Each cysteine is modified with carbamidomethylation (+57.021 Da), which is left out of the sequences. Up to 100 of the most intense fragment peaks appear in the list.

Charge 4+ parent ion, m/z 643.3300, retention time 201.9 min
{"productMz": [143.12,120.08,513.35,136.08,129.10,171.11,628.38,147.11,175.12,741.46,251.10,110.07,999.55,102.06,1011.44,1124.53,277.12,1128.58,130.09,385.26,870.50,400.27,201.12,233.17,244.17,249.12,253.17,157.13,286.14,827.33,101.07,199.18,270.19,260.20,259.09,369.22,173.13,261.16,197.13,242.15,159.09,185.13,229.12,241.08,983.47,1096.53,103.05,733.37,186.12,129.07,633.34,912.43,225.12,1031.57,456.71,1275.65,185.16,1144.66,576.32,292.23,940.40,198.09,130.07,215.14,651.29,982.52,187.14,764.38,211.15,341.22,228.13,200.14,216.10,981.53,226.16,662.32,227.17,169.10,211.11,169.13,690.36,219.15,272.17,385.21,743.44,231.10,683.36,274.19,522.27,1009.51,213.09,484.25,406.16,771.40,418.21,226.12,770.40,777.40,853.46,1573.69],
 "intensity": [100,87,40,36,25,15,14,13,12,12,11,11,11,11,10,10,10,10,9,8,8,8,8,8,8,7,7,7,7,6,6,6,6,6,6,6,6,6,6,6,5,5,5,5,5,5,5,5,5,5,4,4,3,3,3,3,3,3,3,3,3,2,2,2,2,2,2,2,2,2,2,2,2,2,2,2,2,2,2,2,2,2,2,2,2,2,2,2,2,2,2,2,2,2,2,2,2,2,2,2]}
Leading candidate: GIDYYDRNLALFEEELDIRPK selected as M+1
How sure: 90%
Modifications: none; Theoretical neutral mass: 2568.2860 Da; Explained intensity: 66%; Cleavages seen: 11 of 20; From protein: Solute carrier family 12 member 4 (SLC12A4, Q9UP95); Protein positions: 58-78; Taxon: Homo sapiens; Precursor neutral mass: 2569.291 Da (M+1 peak); Stretches of unproven order: G1-I2, Y4-L11
Peaks accounted for: 147.11 (y1), 244.17 (y2), 400.27 (y3), 513.35 (y4), 628.38 (y5), 741.46 (y6), 999.55 (y8), 1128.58 (y9), 1275.65 (y10), 171.11 (b2), 286.14 (b3), 129.10 (y1-H2O), 130.09 (y1-NH3), 226.16 (y2-H2O), 981.53 (y8-H2O), 982.52 (y8-NH3), 143.12 (a2), 157.13 (int LA-CO), 185.13 (int LA), 200.14 (int NL-CO), 201.12 (int ID-CO), 228.13 (int NL), 229.12 (int ID), 231.10 (int EE-CO), 233.17 (int LF-CO), 241.08 (int EE-H2O), 249.12 (int FE-CO), 259.09 (int EE), 261.16 (int LF), 270.19 (int IR), 277.12 (int FE), 406.16 (int FEE), 102.06 (immonium E), 120.08 (immonium F), 136.08 (immonium Y)

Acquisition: The sample was taken from Homo sapiens. Recorded for this sample: strain: HUVEC (primary human umbilical vein endothelial cells); material: endothelial cells; treatment: interleukin 1-beta; extract: cytoplasmic fraction; method: Q Exactive, data-dependent acquisition, label-free. The peptides result from digestion with trypsin. Tandem mass spectra were obtained by HCD.